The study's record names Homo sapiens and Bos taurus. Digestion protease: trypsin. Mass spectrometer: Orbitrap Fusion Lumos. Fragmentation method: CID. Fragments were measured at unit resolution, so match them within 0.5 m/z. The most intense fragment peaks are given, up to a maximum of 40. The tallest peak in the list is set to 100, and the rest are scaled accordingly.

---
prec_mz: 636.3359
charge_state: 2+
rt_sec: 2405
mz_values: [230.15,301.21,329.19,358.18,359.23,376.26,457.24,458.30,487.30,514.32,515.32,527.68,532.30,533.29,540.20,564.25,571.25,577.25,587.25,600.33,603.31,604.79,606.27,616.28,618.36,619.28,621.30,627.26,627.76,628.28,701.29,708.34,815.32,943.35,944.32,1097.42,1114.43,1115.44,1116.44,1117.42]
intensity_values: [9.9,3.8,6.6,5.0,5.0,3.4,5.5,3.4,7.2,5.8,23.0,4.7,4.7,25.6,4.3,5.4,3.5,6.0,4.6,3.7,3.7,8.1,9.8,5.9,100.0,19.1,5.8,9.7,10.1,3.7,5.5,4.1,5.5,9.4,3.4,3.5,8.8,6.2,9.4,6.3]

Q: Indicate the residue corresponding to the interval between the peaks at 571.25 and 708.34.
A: The residue mass of histidine (H) is 137.06, which matches the gap of 137.09.

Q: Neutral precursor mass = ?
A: From (m/z − 1.00728) × 2 we get 1270.657 Da.

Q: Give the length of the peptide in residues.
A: Number of residues: 10.

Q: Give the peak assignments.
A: 564.25 (y6); 701.29 (y7 +H); 815.32 (y8 +N); 943.35 (y9 +Q); 329.19 (b1 +[+229.1629]-V); 457.24 (b2 +Q); 571.25 (b3 +N); 708.34 (b4 +H); 1097.42 (b9); 230.15 (y5-18^2); 301.21 (a1); 627.26 (precursor-18^2); 944.32 (y9 M+1)

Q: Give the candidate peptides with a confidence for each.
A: {"[+229.1629]-VQNHSGSSAR": "secure"}

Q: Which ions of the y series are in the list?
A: y6, y7, y8 and y9.

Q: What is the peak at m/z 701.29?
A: The ion y7 accounts for m/z 701.29: the last 7 residues (HSGSSAR), charge 1+.